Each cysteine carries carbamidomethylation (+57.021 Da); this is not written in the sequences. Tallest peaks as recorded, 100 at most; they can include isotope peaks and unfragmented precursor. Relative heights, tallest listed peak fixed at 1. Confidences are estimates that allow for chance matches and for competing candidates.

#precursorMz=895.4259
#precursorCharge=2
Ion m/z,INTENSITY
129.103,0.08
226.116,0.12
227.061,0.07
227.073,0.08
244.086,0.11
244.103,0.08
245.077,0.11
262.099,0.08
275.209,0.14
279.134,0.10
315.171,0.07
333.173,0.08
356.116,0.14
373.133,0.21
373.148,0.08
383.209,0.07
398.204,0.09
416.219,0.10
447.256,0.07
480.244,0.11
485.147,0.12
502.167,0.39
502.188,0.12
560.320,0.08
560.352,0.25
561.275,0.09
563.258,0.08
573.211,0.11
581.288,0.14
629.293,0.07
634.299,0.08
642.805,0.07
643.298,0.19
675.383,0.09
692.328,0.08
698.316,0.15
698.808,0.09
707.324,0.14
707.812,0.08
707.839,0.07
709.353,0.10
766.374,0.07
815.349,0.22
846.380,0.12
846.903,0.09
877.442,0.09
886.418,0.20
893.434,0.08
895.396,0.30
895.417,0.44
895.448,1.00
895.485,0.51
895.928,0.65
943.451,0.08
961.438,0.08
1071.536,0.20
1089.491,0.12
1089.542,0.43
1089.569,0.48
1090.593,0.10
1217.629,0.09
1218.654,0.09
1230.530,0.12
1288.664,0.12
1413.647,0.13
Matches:
#1 (+42.01)-SDQEAKPSTEDLGDKK 99%
Mods: acetylation on the N-terminus | Monoisotopic mass: 1788.8378 Da | Bonds covered: 8 of 15 | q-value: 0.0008 | From protein: Small ubiquitin-related modifier 1 (SUMO1, P63165) | Protein's organism: Homo sapiens | Measured neutral mass: 1788.837 Da | Stretches of unproven order: S1-D2, P7-D11, G13-D14
Labelled peaks:
y(1)-H2O: 129.103
b(2)-H2O: 227.061
b(2): 245.077
y(2): 275.209
b(3)-NH3: 356.116
b(3): 373.133
y(4): 447.256
b(4)-NH3: 485.147
b(4): 502.167
b(5): 573.211
y(13)++: 709.353
prec-H2O++: 886.418
prec++: 895.417
y(10)-H2O: 1071.536
y(10): 1089.542
y(11): 1217.629
b(11): 1230.530
y(12): 1288.664

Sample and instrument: Organism: Homo sapiens. The sample: strain: 414C2 induced pluripotent stem cell line; material: cells. The protease here was trypsin. Spectra from TripleTOF 5600.